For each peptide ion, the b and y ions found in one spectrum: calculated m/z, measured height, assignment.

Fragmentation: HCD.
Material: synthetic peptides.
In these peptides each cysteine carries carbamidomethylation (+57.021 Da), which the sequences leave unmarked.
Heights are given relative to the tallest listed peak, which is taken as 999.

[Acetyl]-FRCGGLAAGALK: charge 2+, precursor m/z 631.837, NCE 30
147.11(649) "y1", 260.20(549) "y2", 331.23(120) "y3", 346.19(90) "b2"
367.18(50) "b6^2+", 388.26(270) "y4", 402.69(340) "b7^2+", 438.21(410) "b8^2+"
459.29(170) "y5", 466.72(490) "b9^2+", 502.24(80) "b10^2+", 506.22(20) "b3"
530.33(100) "y6", 537.30(30) "y11^2+", 620.26(60) "b5", 643.41(20) "y7"
700.44(20) "y8", 733.35(230) "b6", 757.46(70) "y9", 804.38(350) "b7"
875.42(200) "b8", 917.49(90) "y10", 932.44(440) "b9", 1003.48(999) "b10"
1116.56(480) "b11"

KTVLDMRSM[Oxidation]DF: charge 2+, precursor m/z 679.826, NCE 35
166.09(148) "y1", 230.15(407) "b2", 281.11(111) "y2", 329.22(222) "b3"
442.30(74) "b4", 515.18(37) "y4", 557.33(148) "b5", 597.29(111) "b10^2+"
671.28(111) "y5", 802.32(999) "y6", 917.35(629) "y7", 1030.43(740) "y8"
1129.50(777) "y9", 1230.55(555) "y10"

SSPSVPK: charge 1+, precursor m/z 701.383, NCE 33
147.11(60) "y1", 175.07(10) "b2", 244.17(999) "y2", 272.12(20) "b3"
343.23(70) "y3", 359.16(150) "b4", 458.22(70) "b5", 527.32(180) "y5"

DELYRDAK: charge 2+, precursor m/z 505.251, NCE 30
147.11(210) "y1", 218.15(920) "y2", 245.08(473) "b2", 358.16(79) "b3"
383.22(237) "y6^2+", 447.74(237) "y7^2+", 489.28(79) "y4", 652.34(473) "y5"
677.33(79) "b5", 765.43(421) "y6", 792.35(999) "b6", 863.39(184) "b7"

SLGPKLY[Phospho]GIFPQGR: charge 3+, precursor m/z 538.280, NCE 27
201.12(50) "b2", 229.13(350) "y4^2+", 232.14(20) "y2", 258.14(10) "b3"
302.66(210) "y5^2+", 360.20(70) "y3", 448.72(20) "b8^2+", 457.25(999) "y4"
505.26(10) "b9^2+", 596.38(20) "b6", 604.32(270) "y5", 629.82(20) "y10^2+"
678.35(30) "y11^2+", 706.86(270) "y12^2+", 774.43(20) "y7", 839.41(40) "b7"
896.43(260) "b8", 1009.51(460) "b9", 1017.46(10) "y8", 1130.54(10) "y9"
1156.58(80) "b10"

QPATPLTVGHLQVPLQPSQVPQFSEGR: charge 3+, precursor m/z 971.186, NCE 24
175.12(23) "y1", 226.12(46) "b2", 232.14(46) "y2", 297.16(23) "b3"
398.20(70) "b4", 410.70(116) "y7^2+", 448.22(70) "y4", 595.28(46) "y5"
616.31(418) "y11^2+", 622.34(46) "b12^2+", 671.88(93) "b13^2+", 680.34(93) "y12^2+"
785.40(627) "y14^2+", 820.39(813) "y7", 834.94(93) "y15^2+", 840.98(116) "b16^2+"
919.46(116) "y8", 1046.58(46) "b20^2+", 1047.52(46) "y9", 1052.55(46) "y19^2+"
1134.55(70) "y10", 1231.61(999) "y11", 1257.68(256) "y23^2+", 1308.20(23) "y24^2+"
1342.75(46) "b13", 1359.67(70) "y12", 1569.80(302) "y14"

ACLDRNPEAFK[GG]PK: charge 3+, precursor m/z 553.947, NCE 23
147.11(80) "y1", 232.08(310) "b2", 244.17(110) "y2", 317.19(20) "y4^2+"
345.16(30) "b3", 352.71(20) "y5^2+", 365.67(40) "b6^2+", 414.20(40) "b7^2+"
465.76(250) "y7^2+", 478.72(320) "b8^2+", 486.30(60) "y3", 514.23(140) "b9^2+"
587.77(20) "b10^2+", 600.83(40) "y9^2+", 616.29(10) "b5", 633.37(190) "y4"
658.34(310) "y10^2+", 704.41(390) "y5", 708.84(80) "b11^2+", 714.88(999) "y11^2+"
730.33(210) "b6", 794.90(50) "y12^2+", 833.45(30) "y6", 930.50(20) "y7"
956.43(20) "b8", 1027.46(20) "b9"

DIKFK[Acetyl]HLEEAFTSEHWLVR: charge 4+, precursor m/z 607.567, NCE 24
175.12(40) "y1", 229.12(130) "b2", 274.19(30) "y2", 355.71(260) "y5^2+"
387.27(210) "y3", 406.23(320) "b6^2+", 420.23(30) "y6^2+", 462.77(190) "b7^2+"
463.75(30) "y7^2+", 514.27(40) "y8^2+", 527.29(140) "b8^2+", 539.61(50) "y13^3+"
573.35(450) "y4", 585.29(130) "y14^3+", 587.80(170) "y9^2+", 591.81(90) "b9^2+"
618.97(240) "b15^3+", 623.32(150) "y10^2+", 627.33(100) "b10^2+", 642.00(120) "y15^3+"
681.00(100) "b16^3+", 687.84(400) "y11^2+", 691.02(549) "y16^3+", 710.41(140) "y5"
733.72(999) "y17^3+", 752.36(460) "y12^2+", 808.91(270) "y13^2+", 811.45(150) "b6"
859.43(130) "b14^2+", 877.44(40) "y14^2+", 926.48(30) "y7", 1027.53(50) "y8"

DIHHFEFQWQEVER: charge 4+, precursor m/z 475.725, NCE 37
175.12(819) "y1", 229.12(160) "b2", 304.16(390) "y2", 366.18(340) "b3"
390.18(300) "b6^2+", 403.23(709) "y3", 463.71(180) "b7^2+", 503.24(420) "b4"
527.74(150) "b8^2+", 532.27(999) "y4", 650.30(200) "b5", 660.33(180) "y5"
779.35(609) "b6", 926.42(310) "b7", 1054.47(160) "b8"

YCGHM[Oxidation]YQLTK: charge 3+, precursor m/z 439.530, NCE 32
147.11(999) "y1", 248.16(789) "y2", 259.59(30) "b4^2+", 324.10(100) "b2"
333.11(60) "b5^2+", 361.24(310) "y3", 468.73(280) "y7^2+", 478.67(90) "b7^2+"
489.30(100) "y4", 497.24(240) "y8^2+", 518.18(70) "b4", 577.26(490) "y9^2+"
652.37(300) "y5", 665.22(140) "b5", 799.40(250) "y6", 828.28(40) "b6"
956.34(40) "b7"